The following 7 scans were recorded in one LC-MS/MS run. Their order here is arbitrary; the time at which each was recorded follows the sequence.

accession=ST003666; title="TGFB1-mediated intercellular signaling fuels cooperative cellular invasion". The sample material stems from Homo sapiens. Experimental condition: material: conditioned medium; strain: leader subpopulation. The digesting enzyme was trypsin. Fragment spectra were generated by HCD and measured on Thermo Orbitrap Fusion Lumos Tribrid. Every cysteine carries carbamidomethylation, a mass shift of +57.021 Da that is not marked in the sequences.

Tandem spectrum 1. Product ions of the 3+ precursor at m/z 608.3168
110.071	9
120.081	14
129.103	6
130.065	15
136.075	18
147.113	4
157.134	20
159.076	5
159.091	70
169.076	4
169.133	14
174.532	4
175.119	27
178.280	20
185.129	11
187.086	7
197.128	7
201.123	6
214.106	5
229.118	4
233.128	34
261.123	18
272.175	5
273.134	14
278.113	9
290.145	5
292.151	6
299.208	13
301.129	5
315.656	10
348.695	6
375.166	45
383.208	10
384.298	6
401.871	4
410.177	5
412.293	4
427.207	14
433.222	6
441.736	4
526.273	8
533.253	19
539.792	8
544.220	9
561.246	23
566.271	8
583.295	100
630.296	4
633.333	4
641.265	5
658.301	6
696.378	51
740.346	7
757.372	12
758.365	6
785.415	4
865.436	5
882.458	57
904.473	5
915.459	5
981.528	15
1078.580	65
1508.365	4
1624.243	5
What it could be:
1) LAPYNWPVWLGVHDR (prob. 99%)
Interpreted peaks: 110.07 is imm H; 136.08 is imm Y; 157.13 is a2; 159.09 is imm W; 169.13 is int. PV-28; 175.12 is y1; 185.13 is b2; 197.13 is int. PV; 214.11 is y3(2+); 233.13 is int. PY-28; 261.12 is int. PY; 273.13 is int. NW-28; 278.11 is int. YN; 290.15 is y2; 292.15 is y5(2+); 301.13 is int. NW; 348.70 is y6(2+); 375.17 is int. PYN; 383.21 is int. WPV; 410.18 is y3-17; 427.21 is y3; 433.22 is y7-17(2+); 441.74 is y7(2+); 526.27 is y4; 539.79 is y9(2+); 561.25 is int. PYNW; 566.27 is y5-17; 583.30 is y5; 658.30 is int. PYNWP; 696.38 is y6; 757.37 is int. PYNWPV; 865.44 is y7-17; 882.46 is y7; 981.53 is y8; 1078.58 is y9
Elution time: 47.9 minutes

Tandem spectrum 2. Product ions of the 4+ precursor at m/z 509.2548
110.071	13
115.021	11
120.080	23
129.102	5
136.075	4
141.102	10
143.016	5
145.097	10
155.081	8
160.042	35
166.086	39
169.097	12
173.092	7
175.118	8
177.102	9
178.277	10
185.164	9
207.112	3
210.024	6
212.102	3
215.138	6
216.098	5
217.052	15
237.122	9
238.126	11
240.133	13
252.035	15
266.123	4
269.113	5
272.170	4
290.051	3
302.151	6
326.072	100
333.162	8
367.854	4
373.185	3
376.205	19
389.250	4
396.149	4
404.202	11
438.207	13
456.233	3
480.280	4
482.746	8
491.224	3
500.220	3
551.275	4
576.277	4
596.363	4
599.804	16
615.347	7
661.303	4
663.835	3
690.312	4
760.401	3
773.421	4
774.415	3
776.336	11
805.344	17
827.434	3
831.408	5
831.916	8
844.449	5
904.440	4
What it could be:
1) PGFAPTHQPHHCAPARPR (prob. 99%)
Interpreted peaks: 110.07 is imm H; 120.08 is imm F; 155.08 is b2; 175.12 is y1; 272.17 is y2; 302.15 is b3; 367.85 is y9(3+); 373.19 is b4; 482.75 is y8(2+); 551.28 is y9(2+); 596.36 is y5; 599.80 is y10(2+); 663.84 is y11(2+); 827.43 is y7; 831.41 is y14(2+); 831.92 is y14(2+) 13C
Elution time: 3.5 minutes

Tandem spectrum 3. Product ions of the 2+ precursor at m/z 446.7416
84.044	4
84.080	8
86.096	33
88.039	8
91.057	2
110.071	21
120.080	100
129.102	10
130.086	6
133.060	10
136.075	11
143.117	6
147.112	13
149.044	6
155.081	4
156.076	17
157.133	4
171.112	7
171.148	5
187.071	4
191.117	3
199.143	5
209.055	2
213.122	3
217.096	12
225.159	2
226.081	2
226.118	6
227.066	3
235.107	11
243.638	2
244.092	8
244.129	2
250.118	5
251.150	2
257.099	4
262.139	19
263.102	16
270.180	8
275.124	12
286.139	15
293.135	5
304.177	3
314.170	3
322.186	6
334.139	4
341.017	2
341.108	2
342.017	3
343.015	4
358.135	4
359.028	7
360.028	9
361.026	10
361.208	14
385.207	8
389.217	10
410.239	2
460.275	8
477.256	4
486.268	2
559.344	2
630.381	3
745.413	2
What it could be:
1) FDAVVVDK (prob. 99%)
Interpreted peaks: 84.08 is imm K-17; 88.04 is imm D; 120.08 is imm F; 129.10 is y1-18; 130.09 is y1-17; 147.11 is y1; 235.11 is a2; 244.13 is y2-18; 262.14 is y2; 263.10 is b2; 270.18 is int. AVV; 286.14 is int. DAV; 314.17 is int. VVD; 334.14 is b3; 361.21 is y3; 385.21 is int. DAVV; 460.28 is y4; 559.34 is y5; 630.38 is y6; 745.41 is y7
Elution time: 16.3 minutes

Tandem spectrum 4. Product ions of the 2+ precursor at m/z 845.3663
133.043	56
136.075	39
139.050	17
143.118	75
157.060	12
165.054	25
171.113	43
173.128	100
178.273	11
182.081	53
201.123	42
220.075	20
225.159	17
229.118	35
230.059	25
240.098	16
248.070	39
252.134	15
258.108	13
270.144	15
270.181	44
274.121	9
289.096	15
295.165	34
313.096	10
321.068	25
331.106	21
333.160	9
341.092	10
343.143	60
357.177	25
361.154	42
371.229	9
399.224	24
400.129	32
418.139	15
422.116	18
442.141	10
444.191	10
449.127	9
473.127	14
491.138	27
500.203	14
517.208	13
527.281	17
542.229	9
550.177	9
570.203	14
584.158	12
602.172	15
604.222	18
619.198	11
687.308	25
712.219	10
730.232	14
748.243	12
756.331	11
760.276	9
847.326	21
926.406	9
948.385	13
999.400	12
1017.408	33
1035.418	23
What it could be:
1) GIVEQCCTSICSLY (prob. 99%)
Interpreted peaks: 133.04 is imm C(cam); 136.08 is imm Y; 143.12 is a2; 171.11 is b2; 182.08 is y1; 270.18 is b3; 295.17 is y2; 343.14 is int. SIC-18; 357.18 is int. VEQ; 361.15 is int. SIC; 371.23 is a4; 399.22 is b4; 400.13 is int. EQC-18; 418.14 is int. EQC; 422.12 is int. CCT; 449.13 is int. QCC; 517.21 is int. VEQC; 527.28 is b5; 542.23 is y4; 550.18 is int. QCCT; 687.31 is b6; 948.39 is b8; 1017.41 is b9-18; 1035.42 is b9
Elution time: 39.5 minutes

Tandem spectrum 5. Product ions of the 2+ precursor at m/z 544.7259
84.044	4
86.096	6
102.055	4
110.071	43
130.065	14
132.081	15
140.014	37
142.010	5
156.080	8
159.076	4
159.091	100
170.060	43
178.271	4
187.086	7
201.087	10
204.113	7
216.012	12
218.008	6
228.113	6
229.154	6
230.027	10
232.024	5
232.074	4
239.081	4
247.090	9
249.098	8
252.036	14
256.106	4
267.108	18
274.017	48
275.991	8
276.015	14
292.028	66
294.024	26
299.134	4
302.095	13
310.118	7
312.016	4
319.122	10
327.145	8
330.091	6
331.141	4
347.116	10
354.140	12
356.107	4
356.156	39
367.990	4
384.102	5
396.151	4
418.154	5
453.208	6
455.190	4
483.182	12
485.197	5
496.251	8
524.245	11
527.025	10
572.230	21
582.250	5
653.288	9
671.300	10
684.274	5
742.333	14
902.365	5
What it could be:
1) WCAVSEHEA (prob. 99%)
Interpreted peaks: 84.04 is imm E-18; 102.06 is imm E; 110.07 is imm H; 159.09 is imm W; 201.09 is y2-18; 319.12 is a2; 327.15 is y6-18(2+); 331.14 is int. CAV; 347.12 is b2; 354.14 is int. SEH; 356.16 is y3; 396.15 is int. EHE; 418.15 is b3; 453.21 is int. VSEH; 483.18 is int. SEHE; 485.20 is y4; 572.23 is y5; 653.29 is y6-18; 671.30 is y6; 742.33 is y7; 902.37 is y8
Elution time: 9.0 minutes

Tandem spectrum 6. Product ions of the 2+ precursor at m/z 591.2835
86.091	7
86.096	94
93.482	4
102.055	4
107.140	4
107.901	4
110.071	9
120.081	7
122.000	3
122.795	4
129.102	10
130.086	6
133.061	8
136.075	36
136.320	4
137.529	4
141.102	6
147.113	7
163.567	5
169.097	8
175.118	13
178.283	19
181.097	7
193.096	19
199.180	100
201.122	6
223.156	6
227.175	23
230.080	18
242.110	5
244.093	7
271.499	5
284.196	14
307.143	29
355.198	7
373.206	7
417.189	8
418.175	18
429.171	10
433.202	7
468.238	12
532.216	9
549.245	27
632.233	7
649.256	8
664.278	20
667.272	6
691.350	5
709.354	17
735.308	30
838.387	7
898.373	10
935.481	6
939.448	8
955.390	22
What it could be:
1) LLGYADNQCK (prob. 99%)
Interpreted peaks: 86.10 is imm L/I; 129.10 is y1-18; 130.09 is y1-17; 136.08 is imm Y; 147.11 is y1; 199.18 is a2; 227.18 is b2; 284.20 is b3; 307.14 is y2; 417.19 is y3-18; 418.18 is y3-17; 429.17 is int. ADNQ; 532.22 is y4-17; 549.25 is y4; 664.28 is y5; 735.31 is y6; 898.37 is y7; 955.39 is y8
Elution time: 11.8 minutes

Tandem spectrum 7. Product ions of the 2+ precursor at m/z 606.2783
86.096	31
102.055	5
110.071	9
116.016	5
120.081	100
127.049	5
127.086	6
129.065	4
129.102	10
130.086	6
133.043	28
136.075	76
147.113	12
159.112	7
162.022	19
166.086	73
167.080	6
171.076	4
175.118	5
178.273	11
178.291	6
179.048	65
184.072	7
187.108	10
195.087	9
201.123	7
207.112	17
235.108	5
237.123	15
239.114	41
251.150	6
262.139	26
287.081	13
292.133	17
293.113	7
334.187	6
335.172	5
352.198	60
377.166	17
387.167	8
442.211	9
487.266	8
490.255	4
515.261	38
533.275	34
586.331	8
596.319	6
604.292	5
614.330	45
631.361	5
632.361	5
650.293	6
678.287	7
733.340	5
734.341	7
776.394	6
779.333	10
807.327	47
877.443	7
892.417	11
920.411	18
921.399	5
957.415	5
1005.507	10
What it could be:
1) THLYVCGSGAF (prob. 99%)
Interpreted peaks: 86.10 is imm L/I; 110.07 is imm H; 120.08 is imm F; 129.07 is int. GA; 133.04 is imm C(cam); 136.08 is imm Y; 166.09 is y1; 237.12 is y2; 239.11 is b2; 251.15 is int. HL; 334.19 is b3-18; 352.20 is b3; 487.27 is a4; 515.26 is b4; 586.33 is a5; 596.32 is b5-18; 614.33 is b5; 957.42 is b9-18
Elution time: 23.8 minutes